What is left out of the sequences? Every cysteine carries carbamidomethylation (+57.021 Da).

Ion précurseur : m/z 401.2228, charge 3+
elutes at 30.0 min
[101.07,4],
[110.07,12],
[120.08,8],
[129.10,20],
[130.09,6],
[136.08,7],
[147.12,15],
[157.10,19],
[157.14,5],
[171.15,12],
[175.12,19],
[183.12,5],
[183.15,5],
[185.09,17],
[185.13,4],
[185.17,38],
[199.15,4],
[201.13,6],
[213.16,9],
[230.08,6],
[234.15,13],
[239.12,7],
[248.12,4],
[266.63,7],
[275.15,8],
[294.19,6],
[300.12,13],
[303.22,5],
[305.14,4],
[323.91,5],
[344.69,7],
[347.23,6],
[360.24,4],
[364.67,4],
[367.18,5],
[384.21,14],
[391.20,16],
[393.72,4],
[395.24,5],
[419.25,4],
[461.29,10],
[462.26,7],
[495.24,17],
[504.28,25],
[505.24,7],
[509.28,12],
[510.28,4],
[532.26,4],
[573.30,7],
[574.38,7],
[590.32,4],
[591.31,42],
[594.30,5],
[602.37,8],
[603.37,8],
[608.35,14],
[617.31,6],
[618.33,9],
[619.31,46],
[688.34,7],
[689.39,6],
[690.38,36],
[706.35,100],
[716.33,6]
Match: HTQQVVNTFK
Assignment confidence: 0.99
Theoretical neutral mass: 1200.6251 Da
Error: +17.8 ppm
Intensity explained: 18%
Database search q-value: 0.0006
Peak annotations: imm Q at 101.07; imm H at 110.07; imm F at 120.08; y1-H2O at 129.10; y1-NH3 at 130.09; y1 at 147.12; b2 at 239.12; b4²⁺ at 248.12; y2 at 294.19; b3 at 367.18; y3 at 395.24; b4 at 495.24; y4 at 509.28; b5 at 594.30; y5 at 608.35

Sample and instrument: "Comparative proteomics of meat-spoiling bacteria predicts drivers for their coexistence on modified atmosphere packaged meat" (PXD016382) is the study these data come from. Sample details: material: bacterial cells; medium: meat simulation medium; time: exponential growth phase. Enzyme: trypsin. MS instrument: Q Exactive HF-X | fragmentation: HCD.